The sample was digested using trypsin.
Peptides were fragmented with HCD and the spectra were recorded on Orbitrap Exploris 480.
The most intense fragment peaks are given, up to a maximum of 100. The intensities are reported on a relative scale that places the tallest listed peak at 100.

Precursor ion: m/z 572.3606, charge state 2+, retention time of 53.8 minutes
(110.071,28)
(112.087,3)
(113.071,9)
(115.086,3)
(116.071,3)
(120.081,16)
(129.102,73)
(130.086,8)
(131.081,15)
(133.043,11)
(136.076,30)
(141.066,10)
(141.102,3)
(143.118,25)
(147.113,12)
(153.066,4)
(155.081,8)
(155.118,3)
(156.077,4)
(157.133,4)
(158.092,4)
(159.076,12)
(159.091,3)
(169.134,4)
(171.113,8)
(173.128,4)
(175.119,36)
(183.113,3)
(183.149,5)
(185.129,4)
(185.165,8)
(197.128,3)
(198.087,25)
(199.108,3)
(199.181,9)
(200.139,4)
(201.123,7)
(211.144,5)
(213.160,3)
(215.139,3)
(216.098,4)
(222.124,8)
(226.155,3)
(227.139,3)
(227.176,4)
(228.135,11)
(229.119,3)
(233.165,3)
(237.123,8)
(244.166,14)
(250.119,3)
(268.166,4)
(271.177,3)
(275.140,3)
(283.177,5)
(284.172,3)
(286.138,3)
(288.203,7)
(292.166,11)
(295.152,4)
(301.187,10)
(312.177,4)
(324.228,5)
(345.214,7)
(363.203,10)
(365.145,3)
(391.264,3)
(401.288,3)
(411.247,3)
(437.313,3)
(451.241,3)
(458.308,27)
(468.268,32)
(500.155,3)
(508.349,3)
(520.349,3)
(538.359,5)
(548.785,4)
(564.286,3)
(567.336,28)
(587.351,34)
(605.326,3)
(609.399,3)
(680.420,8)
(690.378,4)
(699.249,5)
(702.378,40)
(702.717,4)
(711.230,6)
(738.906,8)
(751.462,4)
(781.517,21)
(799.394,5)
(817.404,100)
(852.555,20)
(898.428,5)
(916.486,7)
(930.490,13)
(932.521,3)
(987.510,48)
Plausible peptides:
- YKAPILLTPK, high
Modified residues: none
Formula: C56H94N12O13
Calculated monoisotopic mass: 1142.7063 Da
Precursor error: +0.3 ppm
Explained intensity: 21%
Stretches of unproven order: Y1-K2, P4-L7
Fragment annotation: 147.11 y1, 244.17 y2, 345.21 y3, 781.52 y7, 391.26 y7++, 852.56 y8, 292.17 b2, 363.20 b3, 129.10 y1-H2O, 130.09 y1-NH3, 226.16 y2-H2O, 227.14 y2-NH3, 275.14 b2-NH3, 136.08 Y immonium
Probably co-isolated: GTGLDDEGLIR (2+, m/z 573.29): 159.08 b2, 175.12 y1, 216.10 b3, 288.20 y2, 401.29 y3, 458.31 y4, 587.35 y5, 702.38 y6, 817.40 y7, 930.49 y8, 987.51 y9